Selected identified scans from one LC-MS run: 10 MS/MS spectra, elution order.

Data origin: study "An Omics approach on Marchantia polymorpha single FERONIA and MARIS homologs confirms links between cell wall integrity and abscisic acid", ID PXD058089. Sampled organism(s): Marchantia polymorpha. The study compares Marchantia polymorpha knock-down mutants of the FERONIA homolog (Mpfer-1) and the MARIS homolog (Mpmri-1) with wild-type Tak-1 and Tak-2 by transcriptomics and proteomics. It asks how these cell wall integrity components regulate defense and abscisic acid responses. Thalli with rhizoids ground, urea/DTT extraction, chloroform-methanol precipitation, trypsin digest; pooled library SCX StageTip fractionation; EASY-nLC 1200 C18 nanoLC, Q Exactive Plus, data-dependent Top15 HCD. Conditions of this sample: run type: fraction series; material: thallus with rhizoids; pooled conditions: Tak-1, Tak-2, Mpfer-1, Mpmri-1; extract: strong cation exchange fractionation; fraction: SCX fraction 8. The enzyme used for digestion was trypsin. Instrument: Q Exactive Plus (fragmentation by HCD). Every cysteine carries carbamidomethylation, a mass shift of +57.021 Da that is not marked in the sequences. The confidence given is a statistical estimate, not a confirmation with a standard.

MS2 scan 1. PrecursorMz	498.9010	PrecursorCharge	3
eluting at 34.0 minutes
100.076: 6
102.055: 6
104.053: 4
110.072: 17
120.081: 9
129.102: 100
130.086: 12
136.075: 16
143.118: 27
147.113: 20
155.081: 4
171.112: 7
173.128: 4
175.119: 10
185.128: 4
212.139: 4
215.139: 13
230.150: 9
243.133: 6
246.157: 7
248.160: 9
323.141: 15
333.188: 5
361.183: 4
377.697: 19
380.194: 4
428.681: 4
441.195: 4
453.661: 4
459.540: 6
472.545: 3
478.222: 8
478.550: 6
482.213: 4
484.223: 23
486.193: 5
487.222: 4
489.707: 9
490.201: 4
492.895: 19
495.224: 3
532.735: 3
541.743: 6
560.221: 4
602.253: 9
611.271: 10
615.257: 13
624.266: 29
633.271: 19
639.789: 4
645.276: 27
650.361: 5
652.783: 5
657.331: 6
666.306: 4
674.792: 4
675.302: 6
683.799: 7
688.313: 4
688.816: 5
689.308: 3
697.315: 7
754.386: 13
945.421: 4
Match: TKEEAMKDYITK plus a potassium ion in place of a proton (+37.956 Da), site not determined
Reliability: high
Fragment assignments: 102.055 -> imm(E) | 104.053 -> imm(M) | 129.102 -> y1-H2O | 130.086 -> y1-NH3 | 136.075 -> imm(Y) | 147.113 -> y1 | 212.139 -> b2-H2O | 230.150 -> b2 | 248.160 -> y2 | 428.681 -> b7 2+ | 486.193 -> b8 2+ | 492.895 -> parent-H2O 3+ | 615.257 -> b10-H2O 2+ | 624.266 -> b10 2+ | 633.271 -> y10 2+ | 674.792 -> b11 2+ | 688.313 -> y11-H2O 2+ | 688.816 -> y11-NH3 2+ | 697.315 -> y11 2+

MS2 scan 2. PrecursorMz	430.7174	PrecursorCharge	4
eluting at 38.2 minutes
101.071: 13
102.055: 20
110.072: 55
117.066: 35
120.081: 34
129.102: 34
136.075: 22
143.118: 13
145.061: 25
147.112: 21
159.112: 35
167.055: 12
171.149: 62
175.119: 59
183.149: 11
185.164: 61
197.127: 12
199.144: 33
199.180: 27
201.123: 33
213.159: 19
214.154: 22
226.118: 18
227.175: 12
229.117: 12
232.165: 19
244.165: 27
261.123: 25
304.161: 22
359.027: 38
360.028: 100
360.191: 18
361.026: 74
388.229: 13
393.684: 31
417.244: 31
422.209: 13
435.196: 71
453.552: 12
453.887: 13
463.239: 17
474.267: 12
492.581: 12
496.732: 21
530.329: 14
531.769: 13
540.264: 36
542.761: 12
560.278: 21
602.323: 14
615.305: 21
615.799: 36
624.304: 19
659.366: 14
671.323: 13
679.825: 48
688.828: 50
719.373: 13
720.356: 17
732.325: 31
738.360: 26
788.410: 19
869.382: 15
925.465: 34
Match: GSVVEQGHHEELLER isolated at M+1
Reliability: very high
Modifications: none
Matched intensity: 36%
Fragment assignments: 101.071 -> imm(Q) | 102.055 -> imm(E) | 110.072 -> imm(H) | 117.066 -> a2 | 145.061 -> b2 | 175.119 -> y1 | 226.118 -> b3-H2O | 304.161 -> y2 | 417.244 -> y3 | 463.239 -> y7 2+ | 492.581 -> y12 3+ | 530.329 -> y4 | 531.769 -> y8 2+ | 560.278 -> y9 2+ | 615.305 -> y10-H2O 2+ | 615.799 -> y10-NH3 2+ | 624.304 -> y10 2+ | 659.366 -> y5 | 679.825 -> y11-H2O 2+ | 688.828 -> y11 2+ | 738.360 -> y12 2+ | 788.410 -> y6 | 925.465 -> y7

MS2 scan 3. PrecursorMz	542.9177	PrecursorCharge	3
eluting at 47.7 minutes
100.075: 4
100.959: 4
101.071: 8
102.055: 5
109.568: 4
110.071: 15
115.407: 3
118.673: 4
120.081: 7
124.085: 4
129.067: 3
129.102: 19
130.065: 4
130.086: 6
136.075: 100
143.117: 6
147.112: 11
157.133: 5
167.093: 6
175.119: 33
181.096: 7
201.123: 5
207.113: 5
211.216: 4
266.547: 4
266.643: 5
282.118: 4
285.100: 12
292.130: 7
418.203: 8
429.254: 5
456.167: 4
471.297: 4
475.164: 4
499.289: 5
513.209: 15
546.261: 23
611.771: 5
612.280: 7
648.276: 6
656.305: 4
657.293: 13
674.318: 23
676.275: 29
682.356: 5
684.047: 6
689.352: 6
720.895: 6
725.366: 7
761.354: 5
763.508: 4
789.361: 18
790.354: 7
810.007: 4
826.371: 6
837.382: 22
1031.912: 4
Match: HM[+15.9949]LDYIYQQQDR isolated at M+1
Reliability: high
Next best: H[+15.9949]MLDYIYQQQDR isolated at M+1 [very low]
The peaks do not settle the modification site.
Modifications: oxidation on M2
Matched intensity: 60%
Protein match: Uncharacterized protein (AXG93_1881s1240, A0A176W5B2)
Species: Marchantia polymorpha
Fragment assignments, assuming the first: 101.071 -> imm(Q) | 110.071 -> imm(H) | 136.075 -> imm(Y) | 175.119 -> y1 | 285.100 -> b2 | 292.130 -> YQ internal | 418.203 -> y3 | 513.209 -> b4 | 546.261 -> y4 | 648.276 -> a5 | 656.305 -> y5-H2O | 657.293 -> y5-NH3 | 674.318 -> y5 | 676.275 -> b5 | 789.361 -> b6 | 837.382 -> y6

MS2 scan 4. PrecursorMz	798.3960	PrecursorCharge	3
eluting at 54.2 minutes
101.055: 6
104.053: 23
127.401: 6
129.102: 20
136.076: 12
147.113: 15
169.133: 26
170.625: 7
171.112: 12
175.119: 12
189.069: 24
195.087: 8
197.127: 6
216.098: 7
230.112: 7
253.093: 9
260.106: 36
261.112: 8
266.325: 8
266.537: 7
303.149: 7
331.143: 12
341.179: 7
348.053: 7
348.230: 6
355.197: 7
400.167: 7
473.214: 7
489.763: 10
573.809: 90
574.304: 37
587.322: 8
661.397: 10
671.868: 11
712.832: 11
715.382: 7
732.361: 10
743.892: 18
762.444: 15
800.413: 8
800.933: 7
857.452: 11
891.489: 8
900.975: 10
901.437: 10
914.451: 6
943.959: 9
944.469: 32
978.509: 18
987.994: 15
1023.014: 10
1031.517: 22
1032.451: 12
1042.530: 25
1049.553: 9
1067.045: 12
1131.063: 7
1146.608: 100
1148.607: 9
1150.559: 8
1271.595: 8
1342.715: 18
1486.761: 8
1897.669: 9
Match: MGAASSSSNLGSPVPASETSASLRK isolated at M+1
Reliability: very high
Modifications: none
Matched intensity: 67%
Fragment assignments: 104.053 -> imm(M) | 129.102 -> y1-H2O | 147.113 -> y1 | 169.133 -> PV-CO internal | 171.112 -> LG internal | 189.069 -> b2 | 197.127 -> PV internal | 230.112 -> AAS internal | 260.106 -> b3 | 303.149 -> a4 | 331.143 -> b4 | 341.179 -> GSPV internal | 355.197 -> LGSP internal | 400.167 -> b5-H2O | 489.763 -> y9 2+ | 573.809 -> y11 2+ | 661.397 -> y6 | 671.868 -> y13 2+ | 715.382 -> y14 2+ | 743.892 -> y15 2+ | 762.444 -> y7 | 857.452 -> y17 2+ | 891.489 -> y8 | 900.975 -> y18 2+ | 978.509 -> y9 | 987.994 -> y20 2+ | 1023.014 -> y21-NH3 2+ | 1031.517 -> y21 2+ | 1032.451 -> b12-H2O | 1049.553 -> y10 | 1067.045 -> y22 2+ | 1131.063 -> y24 2+ | 1146.608 -> y11 | 1342.715 -> y13 | 1486.761 -> y15

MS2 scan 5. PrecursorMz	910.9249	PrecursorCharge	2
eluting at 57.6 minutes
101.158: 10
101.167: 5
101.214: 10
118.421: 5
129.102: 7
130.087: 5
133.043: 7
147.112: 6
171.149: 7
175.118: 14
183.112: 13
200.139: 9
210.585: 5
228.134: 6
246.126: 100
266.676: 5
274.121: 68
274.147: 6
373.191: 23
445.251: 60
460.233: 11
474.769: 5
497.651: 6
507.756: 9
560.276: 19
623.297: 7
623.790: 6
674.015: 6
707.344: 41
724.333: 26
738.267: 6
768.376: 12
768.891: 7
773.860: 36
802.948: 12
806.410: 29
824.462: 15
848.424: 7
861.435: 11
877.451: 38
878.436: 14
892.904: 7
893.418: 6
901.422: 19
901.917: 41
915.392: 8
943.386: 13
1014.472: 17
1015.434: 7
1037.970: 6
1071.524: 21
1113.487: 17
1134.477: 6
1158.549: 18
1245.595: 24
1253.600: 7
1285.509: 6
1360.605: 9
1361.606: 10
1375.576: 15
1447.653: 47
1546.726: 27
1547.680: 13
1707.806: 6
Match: CIVSDSSGHAVFDGNVR isolated at M+1
Reliability: very high
Modifications: only the fixed ones
Matched intensity: 72%
Fragment assignments: 133.043 -> a1 | 175.118 -> y1 | 246.126 -> a2 | 274.121 -> b2 | 373.191 -> b3 | 445.251 -> y4 | 507.756 -> y9 2+ | 560.276 -> y5 | 623.297 -> y12 2+ | 707.344 -> y6 | 724.333 -> y14 2+ | 773.860 -> y15 2+ | 806.410 -> y7 | 877.451 -> y8 | 901.422 -> parent-H2O 2+ | 901.917 -> parent-NH3 2+ | 915.392 -> a9 | 943.386 -> b9 | 1071.524 -> y10 | 1113.487 -> b11 | 1158.549 -> y11 | 1245.595 -> y12 | 1360.605 -> y13 | 1361.606 -> y13 isotope | 1375.576 -> b13 | 1447.653 -> y14 | 1546.726 -> y15

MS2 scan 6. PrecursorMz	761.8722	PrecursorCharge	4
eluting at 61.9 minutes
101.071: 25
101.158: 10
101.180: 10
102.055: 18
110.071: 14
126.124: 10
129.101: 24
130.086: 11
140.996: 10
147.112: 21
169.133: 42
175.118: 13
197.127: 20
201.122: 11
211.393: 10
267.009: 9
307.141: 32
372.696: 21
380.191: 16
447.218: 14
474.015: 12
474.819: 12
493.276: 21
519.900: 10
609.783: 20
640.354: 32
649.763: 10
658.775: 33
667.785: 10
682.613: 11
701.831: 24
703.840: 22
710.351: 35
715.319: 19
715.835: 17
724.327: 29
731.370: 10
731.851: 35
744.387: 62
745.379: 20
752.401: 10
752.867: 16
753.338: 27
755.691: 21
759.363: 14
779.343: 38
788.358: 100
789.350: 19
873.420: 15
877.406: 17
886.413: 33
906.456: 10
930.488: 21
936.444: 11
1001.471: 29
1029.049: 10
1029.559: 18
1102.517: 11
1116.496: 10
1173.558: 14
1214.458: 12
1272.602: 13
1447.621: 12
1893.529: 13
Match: EGASGNLHEHGSSALQPVVATGAEPSLANDK isolated at M+1
Reliability: high
Modifications: none
Matched intensity: 46%
Fragment assignments: 101.071 -> imm(Q) | 102.055 -> a1 | 110.071 -> imm(H) | 129.101 -> y1-H2O | 130.086 -> y1-NH3 | 147.112 -> y1 | 372.696 -> y7 2+ | 380.191 -> LHE internal | 447.218 -> y4 | 658.775 -> b14-H2O 2+ | 667.785 -> b14 2+ | 715.319 -> b15-H2O 2+ | 724.327 -> b15 2+ | 744.387 -> y7 | 779.343 -> b16-H2O 2+ | 788.358 -> b16 2+ | 873.420 -> y8 | 877.406 -> b18-H2O 2+ | 886.413 -> b18 2+ | 1001.471 -> y10 | 1102.517 -> y11 | 1173.558 -> y12 | 1447.621 -> b15

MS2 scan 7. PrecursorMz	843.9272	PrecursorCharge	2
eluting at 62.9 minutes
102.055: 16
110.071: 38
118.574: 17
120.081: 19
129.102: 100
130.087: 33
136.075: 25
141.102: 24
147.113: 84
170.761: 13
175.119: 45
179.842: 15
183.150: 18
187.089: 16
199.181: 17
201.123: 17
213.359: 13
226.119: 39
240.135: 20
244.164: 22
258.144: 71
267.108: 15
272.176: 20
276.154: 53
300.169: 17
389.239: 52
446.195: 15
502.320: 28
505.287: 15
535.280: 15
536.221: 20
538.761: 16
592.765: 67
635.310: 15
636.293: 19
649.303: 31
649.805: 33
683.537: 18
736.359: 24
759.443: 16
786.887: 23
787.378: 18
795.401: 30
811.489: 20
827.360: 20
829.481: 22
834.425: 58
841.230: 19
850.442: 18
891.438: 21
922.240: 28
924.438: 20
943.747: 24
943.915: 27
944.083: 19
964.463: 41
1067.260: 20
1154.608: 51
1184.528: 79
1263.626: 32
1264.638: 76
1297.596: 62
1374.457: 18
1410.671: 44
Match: LPPRSEDEMEILEK isolated at M+1
Reliability: very high
Modifications: none
Matched intensity: 47%
Fragment assignments: 102.055 -> imm(E) | 129.102 -> y1-H2O | 130.087 -> y1-NH3 | 147.113 -> y1 | 183.150 -> a2 | 258.144 -> y2-H2O | 276.154 -> y2 | 389.239 -> y3 | 502.320 -> y4 | 592.765 -> b10 2+ | 649.303 -> b11 2+ | 649.805 -> b11 2+ isotope | 786.887 -> y13 2+ | 795.401 -> b7 | 834.425 -> parent-H2O 2+ | 891.438 -> y7 | 924.438 -> b8 | 1184.528 -> b10 | 1297.596 -> b11 | 1410.671 -> b12

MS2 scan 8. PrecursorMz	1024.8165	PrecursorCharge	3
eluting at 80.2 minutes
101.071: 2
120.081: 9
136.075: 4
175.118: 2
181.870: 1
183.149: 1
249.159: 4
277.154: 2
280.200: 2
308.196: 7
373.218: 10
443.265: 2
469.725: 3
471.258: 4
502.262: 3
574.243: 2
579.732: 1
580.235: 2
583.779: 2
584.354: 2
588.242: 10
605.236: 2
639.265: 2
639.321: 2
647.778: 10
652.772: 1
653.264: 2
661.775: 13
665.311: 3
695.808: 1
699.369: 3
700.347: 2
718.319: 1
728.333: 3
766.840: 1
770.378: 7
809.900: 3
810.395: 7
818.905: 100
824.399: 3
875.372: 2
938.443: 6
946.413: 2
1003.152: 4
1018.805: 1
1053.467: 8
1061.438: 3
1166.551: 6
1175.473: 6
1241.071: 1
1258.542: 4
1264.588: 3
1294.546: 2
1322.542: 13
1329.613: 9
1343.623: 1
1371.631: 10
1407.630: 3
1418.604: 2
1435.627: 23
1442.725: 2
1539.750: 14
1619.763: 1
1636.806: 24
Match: LYQDAHM[+15.9949]ADNFLPPIYLDNGQHEPTR isolated at M+1
Reliability: very high
Modifications: oxidation on M7
Matched intensity: 92%
Fragment assignments: 101.071 -> imm(Q) | 120.081 -> imm(F) | 136.075 -> imm(Y) | 175.118 -> y1 | 249.159 -> a2 | 277.154 -> b2 | 308.196 -> LPP internal | 373.218 -> y3 | 469.725 -> y8 2+ | 471.258 -> PPIY internal | 502.262 -> y4 | 574.243 -> b5-NH3 | 579.732 -> b10-NH3 2+ | 580.235 -> b10-NH3 2+ isotope | 583.779 -> y10 2+ | 588.242 -> b10 2+ | 639.321 -> y5 | 652.772 -> b11-H2O 2+ | 653.264 -> b11-NH3 2+ | 661.775 -> b11 2+ | 665.311 -> y11 2+ | 699.369 -> PPIYLD internal | 718.319 -> b12 2+ | 728.333 -> b6 | 766.840 -> b13 2+ | 770.378 -> y13 2+ | 809.900 -> y14-H2O 2+ | 810.395 -> y14-NH3 2+ | 818.905 -> y14 2+ | 824.399 -> y7 | 875.372 -> b7 | 938.443 -> y8 | 946.413 -> b8 | 1003.152 -> parent-CH4SO 3+ | 1018.805 -> parent-NH3 3+ | 1053.467 -> y9 | 1061.438 -> b9 | 1166.551 -> y10 | 1175.473 -> b10 | 1241.071 -> y21 2+ | 1258.542 -> b11-CH4SO | 1294.546 -> a11 | 1322.542 -> b11 | 1329.613 -> y11 | 1371.631 -> b12-CH4SO | 1407.630 -> a12 | 1418.604 -> b12-NH3 | 1435.627 -> b12 | 1539.750 -> y13 | 1619.763 -> y14-NH3 | 1636.806 -> y14

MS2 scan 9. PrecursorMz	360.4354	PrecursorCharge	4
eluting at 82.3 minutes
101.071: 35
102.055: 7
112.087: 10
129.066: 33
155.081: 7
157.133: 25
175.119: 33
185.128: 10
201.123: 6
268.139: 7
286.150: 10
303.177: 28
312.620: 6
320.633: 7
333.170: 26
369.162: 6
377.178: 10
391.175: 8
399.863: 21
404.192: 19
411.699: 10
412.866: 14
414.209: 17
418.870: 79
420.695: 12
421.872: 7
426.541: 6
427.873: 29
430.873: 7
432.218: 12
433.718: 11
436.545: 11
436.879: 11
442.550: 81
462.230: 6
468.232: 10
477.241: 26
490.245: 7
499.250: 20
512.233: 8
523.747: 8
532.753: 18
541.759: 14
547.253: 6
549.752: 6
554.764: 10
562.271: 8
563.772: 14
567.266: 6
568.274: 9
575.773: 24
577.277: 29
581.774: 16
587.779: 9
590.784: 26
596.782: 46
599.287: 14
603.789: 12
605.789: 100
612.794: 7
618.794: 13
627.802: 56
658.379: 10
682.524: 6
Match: LAGAELSTLLEQR and a calcium ion in place of two protons (+37.947 Da), position not fixed by the fragments
Reliability: high
Protein match: ATP synthase subunit alpha, mitochondrial (ATPA, P26854)
Species: Marchantia polymorpha
Fragment assignments: 101.071 -> imm(Q) | 102.055 -> imm(E) | 112.087 -> imm(R-NH3) | 157.133 -> a2 | 175.119 -> y1 | 185.128 -> b2 | 286.150 -> y2-NH3 | 303.177 -> y2 | 414.209 -> y3-H2O | 432.218 -> y3 | 554.764 -> y9-H2O 2+ | 563.772 -> y9 2+ | 599.287 -> y10 2+ | 618.794 -> y11-H2O 2+ | 627.802 -> y11 2+ | 658.379 -> y5

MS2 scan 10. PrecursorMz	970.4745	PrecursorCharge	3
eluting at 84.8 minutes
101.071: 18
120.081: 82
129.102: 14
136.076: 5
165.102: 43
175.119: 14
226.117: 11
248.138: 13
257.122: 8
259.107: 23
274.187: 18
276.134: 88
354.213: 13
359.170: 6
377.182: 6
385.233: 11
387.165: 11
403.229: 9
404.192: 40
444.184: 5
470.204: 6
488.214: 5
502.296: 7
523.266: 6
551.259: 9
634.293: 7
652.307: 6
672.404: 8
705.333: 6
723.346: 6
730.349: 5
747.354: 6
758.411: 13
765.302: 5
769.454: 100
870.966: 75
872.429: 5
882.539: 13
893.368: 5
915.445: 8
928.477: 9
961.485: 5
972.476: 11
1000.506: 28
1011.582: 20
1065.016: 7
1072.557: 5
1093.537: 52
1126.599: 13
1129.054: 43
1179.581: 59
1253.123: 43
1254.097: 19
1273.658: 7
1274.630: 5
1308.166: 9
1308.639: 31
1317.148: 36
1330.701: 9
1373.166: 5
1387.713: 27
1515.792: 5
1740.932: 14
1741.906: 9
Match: FQQFTAGEGSDPQKGGFDELPGLVEVR isolated at M+1
Reliability: very high
Modifications: none
Matched intensity: 84%
Protein match: DUF1995 domain-containing protein (AXG93_4085s1120, A0A176WJB0)
Species: Marchantia polymorpha
Fragment assignments: 101.071 -> imm(Q) | 120.081 -> imm(F) | 175.119 -> y1 | 226.117 -> PQ internal | 248.138 -> a2 | 257.122 -> QQ internal | 259.107 -> b2-NH3 | 274.187 -> y2 | 276.134 -> b2 | 354.213 -> PQK internal | 359.170 -> QFT-H2O internal | 377.182 -> QFT internal | 385.233 -> y7 2+ | 387.165 -> b3-NH3 | 403.229 -> y3 | 404.192 -> b3 | 502.296 -> y4 | 523.266 -> a4 | 551.259 -> b4 | 634.293 -> b5-H2O | 652.307 -> b5 | 672.404 -> y6 | 705.333 -> b6-H2O | 723.346 -> b6 | 758.411 -> y14 2+ | 769.454 -> y7 | 870.966 -> y16 2+ | 882.539 -> y8 | 928.477 -> y17 2+ | 1000.506 -> y19 2+ | 1011.582 -> y9 | 1065.016 -> y20 2+ | 1093.537 -> y21 2+ | 1126.599 -> y10 | 1129.054 -> y22 2+ | 1179.581 -> y23 2+ | 1253.123 -> y24 2+ | 1308.639 -> y25-NH3 2+ | 1317.148 -> y25 2+ | 1330.701 -> y12 | 1387.713 -> y13 | 1740.932 -> y16